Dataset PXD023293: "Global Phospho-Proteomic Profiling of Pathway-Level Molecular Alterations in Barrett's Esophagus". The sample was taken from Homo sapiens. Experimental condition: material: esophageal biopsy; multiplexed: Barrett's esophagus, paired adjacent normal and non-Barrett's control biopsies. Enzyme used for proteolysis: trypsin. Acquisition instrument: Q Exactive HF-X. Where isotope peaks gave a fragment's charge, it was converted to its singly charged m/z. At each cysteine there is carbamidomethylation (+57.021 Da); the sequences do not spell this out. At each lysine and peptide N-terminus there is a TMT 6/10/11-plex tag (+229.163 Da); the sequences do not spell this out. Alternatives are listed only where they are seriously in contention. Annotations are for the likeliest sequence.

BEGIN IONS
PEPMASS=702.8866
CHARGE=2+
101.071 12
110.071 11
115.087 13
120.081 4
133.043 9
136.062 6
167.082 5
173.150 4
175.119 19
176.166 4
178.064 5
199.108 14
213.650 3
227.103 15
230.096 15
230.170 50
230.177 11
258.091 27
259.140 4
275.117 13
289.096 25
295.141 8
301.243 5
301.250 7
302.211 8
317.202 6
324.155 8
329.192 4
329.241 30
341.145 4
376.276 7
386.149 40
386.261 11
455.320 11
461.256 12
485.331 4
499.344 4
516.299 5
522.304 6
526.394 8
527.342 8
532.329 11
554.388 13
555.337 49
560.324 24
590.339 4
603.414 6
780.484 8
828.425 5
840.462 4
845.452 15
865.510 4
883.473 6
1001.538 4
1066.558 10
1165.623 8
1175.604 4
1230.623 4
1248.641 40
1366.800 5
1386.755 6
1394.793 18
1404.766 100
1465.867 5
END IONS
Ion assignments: 175.119 (y1); 522.304 (y4); 845.452 (y7); 1001.538 (y9); 317.202 (b1); 461.256 (b3); 560.324 (b4); 883.473 (b7); 259.140 (y2-NH3); 828.425 (y7-NH3); 532.329 (a4); 1404.766 (precursor); 120.081 (imm F); 230.170 (cleaved tag)
Leading candidate: SSGVPPEVFTR
Posterior probability: 0.90
Other possibilities: none close
Chemical formula: C60[13C]4H102N15[15N]O19
Calculated mass: 1403.7612 Da
Mass error: -1.8 ppm
Bonds covered: 6 of 10
Organism: Homo sapiens
Measured neutral mass: 1403.759 Da